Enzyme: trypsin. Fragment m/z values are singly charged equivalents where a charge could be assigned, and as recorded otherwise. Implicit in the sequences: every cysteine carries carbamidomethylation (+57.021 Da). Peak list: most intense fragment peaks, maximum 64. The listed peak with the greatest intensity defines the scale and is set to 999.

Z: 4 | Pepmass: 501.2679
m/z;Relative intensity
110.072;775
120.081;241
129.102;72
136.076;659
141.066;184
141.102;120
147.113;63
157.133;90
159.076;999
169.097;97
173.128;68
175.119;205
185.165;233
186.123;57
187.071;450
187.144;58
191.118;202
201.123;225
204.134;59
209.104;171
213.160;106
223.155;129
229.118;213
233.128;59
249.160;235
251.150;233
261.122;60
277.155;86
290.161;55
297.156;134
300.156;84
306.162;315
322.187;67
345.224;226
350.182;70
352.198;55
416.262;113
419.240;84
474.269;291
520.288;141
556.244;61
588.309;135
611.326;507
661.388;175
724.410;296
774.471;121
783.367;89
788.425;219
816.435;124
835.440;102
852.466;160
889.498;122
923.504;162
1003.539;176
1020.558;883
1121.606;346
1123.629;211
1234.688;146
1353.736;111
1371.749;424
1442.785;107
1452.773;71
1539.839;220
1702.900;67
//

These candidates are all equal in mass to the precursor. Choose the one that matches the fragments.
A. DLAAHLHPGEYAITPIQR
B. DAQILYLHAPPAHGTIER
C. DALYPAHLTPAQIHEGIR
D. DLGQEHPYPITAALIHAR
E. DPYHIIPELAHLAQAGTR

C, namely DALYPAHLTPAQIHEGIR. Matched ions (b and y): 6 for A, 2 for B, 16 for C, 2 for D and 2 for E.

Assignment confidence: 0.99
Fragment ions: a2 at 159.076, y9 at 1020.558, imm(H) at 110.072, imm(Y) at 136.076, y5 at 611.326, b2 at 187.071, y12 at 1371.749, y10 at 1121.606, y6 at 724.410, y4 at 474.269, internal LY-CO at 249.160, internal HL at 251.150, y3 at 345.224, y14 at 1539.839, y1 at 175.119, y9-NH3 at 1003.539, internal AH at 209.104, y8 at 923.504, y7 at 852.466, y11 at 1234.688, internal PAHLT at 520.288, internal PAQ at 297.156, internal HL-CO at 223.155, internal PA-CO at 141.102, y12-H2O at 1353.736, y13 at 1442.785, y7-NH3 at 835.440, internal PA at 169.097, internal LY at 277.155, internal PAHL at 419.240, b3 at 300.156, internal AHL at 322.187, y15 at 1702.900, internal YP at 261.122, internal YP-CO at 233.128, internal HLT at 352.198